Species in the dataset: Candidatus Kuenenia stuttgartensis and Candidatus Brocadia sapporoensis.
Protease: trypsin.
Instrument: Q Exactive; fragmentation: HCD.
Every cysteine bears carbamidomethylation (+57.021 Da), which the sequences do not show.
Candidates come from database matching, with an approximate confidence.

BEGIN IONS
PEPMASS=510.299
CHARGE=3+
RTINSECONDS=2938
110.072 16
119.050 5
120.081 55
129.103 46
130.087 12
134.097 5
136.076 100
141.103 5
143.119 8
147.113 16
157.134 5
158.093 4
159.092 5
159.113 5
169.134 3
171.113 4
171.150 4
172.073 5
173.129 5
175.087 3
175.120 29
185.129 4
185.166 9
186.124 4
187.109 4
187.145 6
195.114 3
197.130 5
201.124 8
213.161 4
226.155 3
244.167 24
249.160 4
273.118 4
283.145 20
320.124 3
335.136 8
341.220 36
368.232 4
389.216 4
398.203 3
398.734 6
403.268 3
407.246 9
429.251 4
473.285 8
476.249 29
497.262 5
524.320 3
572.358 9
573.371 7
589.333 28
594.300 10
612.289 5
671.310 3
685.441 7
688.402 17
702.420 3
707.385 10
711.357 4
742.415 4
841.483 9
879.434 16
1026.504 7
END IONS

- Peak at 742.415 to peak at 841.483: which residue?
  The interval measures 99.068 and matches valine (V), residue mass 99.068.

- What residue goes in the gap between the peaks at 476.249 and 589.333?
  Here the gap is 113.084, a match for leucine or isoleucine (L/I) with its residue mass of 113.084.

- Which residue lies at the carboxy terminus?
  That is arginine (R).

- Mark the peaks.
  * 175.120 = y1
* 389.216 = y3
* 195.114 = y3^2
* 476.249 = y4
* 589.333 = y5
* 688.402 = y6
* 186.124 = b2
* 429.251 = b4
* 742.415 = b7
* 841.483 = b8
* 158.093 = y1-17
* 273.118 = y2-17
* 283.145 = b3-18
* 524.320 = b5-18

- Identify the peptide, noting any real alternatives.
  KGDKIEAVVLSVDR
Chance of being right: 99%

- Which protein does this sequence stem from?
  30S ribosomal protein S1 (rpsA, Q1PZV8, Kuenenia stuttgartiensis), residues 438 to 451 (not unique: other genes encoding it, 1).